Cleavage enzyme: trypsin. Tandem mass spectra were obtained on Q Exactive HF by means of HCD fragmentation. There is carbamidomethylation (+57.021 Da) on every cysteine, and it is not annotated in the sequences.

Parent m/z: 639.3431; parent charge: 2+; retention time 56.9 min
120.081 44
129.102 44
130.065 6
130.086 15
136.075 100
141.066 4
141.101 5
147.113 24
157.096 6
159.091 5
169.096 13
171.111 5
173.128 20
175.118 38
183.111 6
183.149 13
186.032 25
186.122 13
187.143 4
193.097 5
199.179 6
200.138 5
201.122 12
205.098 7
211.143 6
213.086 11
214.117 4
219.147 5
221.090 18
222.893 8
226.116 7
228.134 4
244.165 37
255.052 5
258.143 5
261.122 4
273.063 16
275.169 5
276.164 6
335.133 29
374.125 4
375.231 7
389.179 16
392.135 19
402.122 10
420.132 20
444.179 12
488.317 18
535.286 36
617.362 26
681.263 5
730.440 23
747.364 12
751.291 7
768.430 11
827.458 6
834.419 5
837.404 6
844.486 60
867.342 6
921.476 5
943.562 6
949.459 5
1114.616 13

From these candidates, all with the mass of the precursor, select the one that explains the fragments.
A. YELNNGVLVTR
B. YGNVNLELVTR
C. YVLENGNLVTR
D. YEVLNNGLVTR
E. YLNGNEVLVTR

Candidate B, YGNVNLELVTR. The counts of b and y ions that match are 5 for A, 11 for B, 5 for C, 5 for D and 5 for E.

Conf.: 0.99
What each peak is:
136.075  immonium Y
175.118  y1+
193.097  a2+
221.090  b2+
276.164  y2+
335.133  b3+
375.231  y3+
488.317  y4+
617.362  y5+
730.440  y6+
827.458  y7-NH3+
844.486  y7+
943.562  y8+
1114.616  y10+